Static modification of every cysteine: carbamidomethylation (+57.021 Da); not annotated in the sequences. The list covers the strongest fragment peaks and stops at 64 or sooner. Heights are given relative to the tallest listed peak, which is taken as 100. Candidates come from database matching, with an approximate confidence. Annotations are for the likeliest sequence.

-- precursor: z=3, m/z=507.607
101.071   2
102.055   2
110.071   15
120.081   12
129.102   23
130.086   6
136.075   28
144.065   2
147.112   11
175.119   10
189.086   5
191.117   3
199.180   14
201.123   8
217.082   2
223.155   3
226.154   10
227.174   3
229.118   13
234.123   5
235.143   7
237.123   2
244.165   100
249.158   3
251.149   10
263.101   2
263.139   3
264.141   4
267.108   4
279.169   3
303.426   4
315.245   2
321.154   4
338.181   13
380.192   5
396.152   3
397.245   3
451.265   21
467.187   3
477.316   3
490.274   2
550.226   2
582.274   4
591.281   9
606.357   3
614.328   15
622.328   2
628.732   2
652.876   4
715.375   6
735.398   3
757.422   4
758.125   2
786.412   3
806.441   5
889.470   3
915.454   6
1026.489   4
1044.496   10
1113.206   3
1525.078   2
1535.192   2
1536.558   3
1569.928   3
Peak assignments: 102.055 -> Imm-E, 110.071 -> Imm-H, 136.075 -> Imm-Y, 175.119 -> y_1, 199.180 -> a_2, 227.174 -> b_2, 321.154 -> y_2-NH3, 338.181 -> y_2, 380.192 -> int LHE, 396.152 -> int HEE, 451.265 -> y_3, 467.187 -> int HEEA, 477.316 -> b_4, 582.274 -> y_9-H2O++, 591.281 -> y_9++, 606.357 -> b_5, 614.328 -> y_4, 715.375 -> y_5, 735.398 -> b_6, 786.412 -> y_6, 806.441 -> b_7, 889.470 -> b_8-H2O, 915.454 -> y_7, 1026.489 -> y_8-H2O, 1044.496 -> y_8
Hits: {"LLLHEEATYIYR": "almost certain"}
Elemental formula: C71H109N17O20
Monoisotopic mass: 1519.8035 Da
Intensity explained: 41%
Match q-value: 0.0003
Measured neutral mass: 1519.799 Da
Stretches of unproven order: none

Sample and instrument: Cleavage enzyme: trypsin. What were the spectra measured on? Q Exactive HF-X.